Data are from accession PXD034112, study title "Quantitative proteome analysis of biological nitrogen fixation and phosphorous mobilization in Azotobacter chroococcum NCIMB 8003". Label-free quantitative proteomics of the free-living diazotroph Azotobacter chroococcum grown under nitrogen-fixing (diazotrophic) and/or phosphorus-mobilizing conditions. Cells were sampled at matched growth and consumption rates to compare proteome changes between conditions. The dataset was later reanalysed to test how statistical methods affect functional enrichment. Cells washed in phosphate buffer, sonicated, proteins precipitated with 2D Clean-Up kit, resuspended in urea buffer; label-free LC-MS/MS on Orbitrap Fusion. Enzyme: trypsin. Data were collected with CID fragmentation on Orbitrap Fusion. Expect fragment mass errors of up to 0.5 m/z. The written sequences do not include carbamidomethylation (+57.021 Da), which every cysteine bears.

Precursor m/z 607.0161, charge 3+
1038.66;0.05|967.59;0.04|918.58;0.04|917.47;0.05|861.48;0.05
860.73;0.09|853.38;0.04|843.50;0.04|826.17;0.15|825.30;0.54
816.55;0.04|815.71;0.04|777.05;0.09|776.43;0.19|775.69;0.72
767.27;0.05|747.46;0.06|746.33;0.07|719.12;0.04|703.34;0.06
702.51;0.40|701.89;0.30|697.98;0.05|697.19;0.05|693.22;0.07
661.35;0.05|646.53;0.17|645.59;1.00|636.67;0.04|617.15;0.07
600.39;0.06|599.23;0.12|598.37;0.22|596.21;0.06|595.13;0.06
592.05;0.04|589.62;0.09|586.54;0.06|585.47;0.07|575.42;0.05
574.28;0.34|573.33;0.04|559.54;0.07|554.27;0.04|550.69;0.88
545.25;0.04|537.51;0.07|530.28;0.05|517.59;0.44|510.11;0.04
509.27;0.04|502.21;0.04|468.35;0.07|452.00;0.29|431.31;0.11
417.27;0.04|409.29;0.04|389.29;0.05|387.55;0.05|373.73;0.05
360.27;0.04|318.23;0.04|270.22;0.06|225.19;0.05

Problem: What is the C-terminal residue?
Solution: Arginine, i.e. R.

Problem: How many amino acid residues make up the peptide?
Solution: A total of 16 residues.

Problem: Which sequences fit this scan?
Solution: VAVFLGSKDEVERITR
Posterior probability: 0.99

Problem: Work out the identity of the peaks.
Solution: 270.22 b3 | 389.29 y3 | 417.27 b4 | 452.00 y7^2 | 509.27 y8^2 | 517.59 y13^3 | 530.28 b5 | 545.25 y4 | 550.69 y14^3 | 574.28 y15^3 | 645.59 y11^2 | 701.89 y12^2 | 775.69 y13^2 | 825.30 y14^2 | 860.73 y15^2 | 917.47 b9 | 918.58 b9 M+1